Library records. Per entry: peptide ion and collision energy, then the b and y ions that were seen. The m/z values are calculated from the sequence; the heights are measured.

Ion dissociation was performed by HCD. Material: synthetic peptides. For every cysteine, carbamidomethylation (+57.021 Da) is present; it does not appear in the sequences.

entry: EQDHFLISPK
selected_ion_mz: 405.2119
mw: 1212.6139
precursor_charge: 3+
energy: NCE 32
peakList:
  244.166: 999  # y2
  331.198: 678  # y3
  147.113: 279  # y1
  444.282: 246  # y4
  704.434: 137  # y6
  557.366: 128  # y5
  421.250: 78  # y7(2+)
  478.764: 62  # y8(2+)
  510.194: 42  # b4
  657.263: 19  # b5
  222.644: 18  # y4(2+)
  770.347: 15  # b6
  166.102: 14  # y3(2+)
  841.493: 8  # y7
  258.108: 6  # b2
  122.586: 5  # y2(2+)
  329.135: 4  # b5(2+)

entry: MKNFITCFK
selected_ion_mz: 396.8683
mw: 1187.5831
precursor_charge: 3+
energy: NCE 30
peakList:
  555.260: 999  # y4
  294.181: 457  # y2
  454.212: 250  # y3
  521.254: 202  # b4
  147.113: 159  # y1
  374.186: 106  # b3
  260.143: 66  # b2
  668.344: 45  # y5
  929.455: 36  # y7
  278.133: 30  # y4(2+)
  815.412: 27  # y6
  529.279: 25  # y8(2+)

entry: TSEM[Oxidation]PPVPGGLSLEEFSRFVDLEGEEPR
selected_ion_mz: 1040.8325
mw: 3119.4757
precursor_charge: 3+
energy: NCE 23
peakList:
  1328.666: 999  # y24(2+)
  1182.079: 882  # y21(2+)
  465.165: 433  # b4
  1280.140: 248  # y23(2+)
  758.339: 240  # b7
  318.130: 163  # b3
  829.405: 82  # y7
  272.172: 74  # y2
  562.218: 39  # b5
  189.087: 31  # b2
  1231.614: 31  # y22(2+)
  1402.184: 22  # y25(2+)
  855.392: 21  # b8
  855.410: 21  # y14(2+)
  1019.989: 20  # y17(2+)
  587.278: 20  # y5
  673.839: 19  # y11(2+)
  1133.553: 15  # y20(2+)
  1105.042: 15  # y19(2+)
  175.119: 14  # y1
  944.432: 13  # y8
  1267.610: 13  # b23(2+)
  1282.635: 13  # b13
  919.931: 12  # y15(2+)
  401.214: 11  # y3
  1466.705: 11  # y26(2+)
  1076.531: 10  # y18(2+)
  1346.670: 10  # y11
  659.271: 9  # b6
  1082.519: 8  # b11
  1190.569: 7  # y10

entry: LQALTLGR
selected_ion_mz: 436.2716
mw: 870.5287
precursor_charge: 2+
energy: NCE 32
peakList:
  630.393: 999  # y6
  242.150: 253  # b2
  559.356: 210  # y5
  446.272: 182  # y4
  758.452: 96  # y7
  313.187: 93  # b3
  345.224: 68  # y3
  232.140: 60  # y2
  175.119: 46  # y1
  280.182: 6  # y5(2+)
  379.730: 4  # y7(2+)
  223.640: 2  # y4(2+)

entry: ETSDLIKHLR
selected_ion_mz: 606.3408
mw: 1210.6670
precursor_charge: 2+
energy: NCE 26
peakList:
  553.357: 999  # y4
  425.262: 995  # y3
  491.296: 734  # y8(2+)
  541.819: 638  # y9(2+)
  666.441: 626  # y5
  981.584: 533  # y8
  779.525: 367  # y6
  175.119: 347  # y1
  546.241: 331  # b5
  288.203: 268  # y2
  390.266: 250  # y6(2+)
  433.157: 214  # b4
  659.325: 191  # b6
  894.552: 182  # y7
  231.098: 175  # b2
  1037.563: 114  # b9
  447.780: 95  # y7(2+)

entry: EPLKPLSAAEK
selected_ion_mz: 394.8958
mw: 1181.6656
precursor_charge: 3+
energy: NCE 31
peakList:
  505.262: 999  # y5
  347.193: 687  # y3
  418.230: 567  # y4
  147.113: 498  # y1
  715.398: 493  # y7
  276.155: 342  # y2
  618.346: 234  # y6
  358.203: 211  # y7(2+)
  422.250: 133  # y8(2+)
  209.618: 59  # y4(2+)
  253.134: 39  # y5(2+)
  843.493: 22  # y8
  227.103: 15  # b2

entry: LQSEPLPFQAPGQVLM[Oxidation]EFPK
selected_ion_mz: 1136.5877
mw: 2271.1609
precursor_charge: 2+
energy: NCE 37
peakList:
  242.150: 999  # b2
  244.166: 630  # y2
  1161.597: 478  # y10
  329.182: 298  # b3
  391.234: 218  # y3
  780.396: 156  # y6
  667.312: 150  # y5
  1232.634: 147  # y11
  1605.864: 130  # b15
  458.225: 120  # b4
  581.302: 120  # y10(2+)
  520.277: 102  # y4
  147.113: 93  # y1
  879.464: 91  # y7
  555.277: 87  # b5
  1604.814: 81  # y14
  1064.544: 77  # y9
  668.361: 77  # b6
  1360.693: 40  # y12
  1007.523: 38  # y8
  765.414: 30  # b7
  1040.541: 29  # b9

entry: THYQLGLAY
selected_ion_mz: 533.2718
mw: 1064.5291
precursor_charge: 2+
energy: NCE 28
peakList:
  182.081: 999  # y1
  253.118: 377  # y2
  813.425: 344  # b7
  700.341: 280  # b6
  884.462: 225  # b8
  350.674: 85  # b6(2+)
  407.216: 73  # b7(2+)
  643.320: 73  # b5
  530.236: 72  # b4
  402.177: 49  # b3
  239.114: 49  # b2
  442.735: 18  # b8(2+)
  322.164: 9  # b5(2+)
  366.202: 8  # y3
  423.224: 5  # y4
  536.308: 4  # y5
  265.622: 1  # b4(2+)